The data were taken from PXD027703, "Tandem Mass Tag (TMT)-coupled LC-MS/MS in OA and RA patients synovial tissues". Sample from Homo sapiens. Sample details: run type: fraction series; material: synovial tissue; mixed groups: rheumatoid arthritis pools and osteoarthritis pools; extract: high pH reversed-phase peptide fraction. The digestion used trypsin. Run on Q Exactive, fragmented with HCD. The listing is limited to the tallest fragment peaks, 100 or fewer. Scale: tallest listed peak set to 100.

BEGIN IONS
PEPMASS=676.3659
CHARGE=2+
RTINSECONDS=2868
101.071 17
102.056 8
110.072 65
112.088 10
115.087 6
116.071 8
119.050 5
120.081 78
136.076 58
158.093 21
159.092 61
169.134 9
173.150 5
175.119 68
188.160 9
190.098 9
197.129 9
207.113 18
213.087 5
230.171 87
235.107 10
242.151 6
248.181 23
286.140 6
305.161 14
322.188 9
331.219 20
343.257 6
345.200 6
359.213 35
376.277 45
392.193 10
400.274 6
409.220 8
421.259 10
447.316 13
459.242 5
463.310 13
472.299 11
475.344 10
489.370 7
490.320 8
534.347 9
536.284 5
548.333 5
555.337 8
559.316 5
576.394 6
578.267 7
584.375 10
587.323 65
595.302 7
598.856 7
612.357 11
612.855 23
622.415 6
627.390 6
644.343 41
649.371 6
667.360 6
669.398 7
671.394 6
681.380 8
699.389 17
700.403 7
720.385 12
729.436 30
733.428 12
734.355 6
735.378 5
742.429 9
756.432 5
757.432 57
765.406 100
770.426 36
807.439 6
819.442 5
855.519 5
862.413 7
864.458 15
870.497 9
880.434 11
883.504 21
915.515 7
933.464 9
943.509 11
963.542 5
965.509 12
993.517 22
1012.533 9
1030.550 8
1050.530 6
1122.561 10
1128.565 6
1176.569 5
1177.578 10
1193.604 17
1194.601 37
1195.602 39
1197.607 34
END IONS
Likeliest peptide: (+229.16)-ELDGLWSFR
Match confidence: 99%
PTMs: a TMT 6/10/11-plex tag on the N-terminus
Mass error: +2.8 ppm
Share of listed intensity explained: 50%
Cleavages seen: 8 of 8
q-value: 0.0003
Measured neutral mass: 1350.717 Da
Order taken from the database: none
Fragment matches:
102.06	imm. E
112.09	imm. R-NH3
120.08	imm. F
158.09	y1-NH3
159.09	imm. W
175.12	y1
207.11	SF-CO internal
230.17	cleaved tag
235.11	SF internal
286.14	LDG internal
305.16	y2-NH3
322.19	y2
331.22	a1
359.21	b1
392.19	y3-NH3
409.22	y3
472.30	b2
578.27	y4-NH3
587.32	b3
595.30	y4
644.34	b4
667.36	parent-H2O 2+
729.44	a5
757.43	b5
765.41	y6
862.41	y7-H2O
880.43	y7
915.52	a6
943.51	b6
993.52	y8
1012.53	b7-H2O
1030.55	b7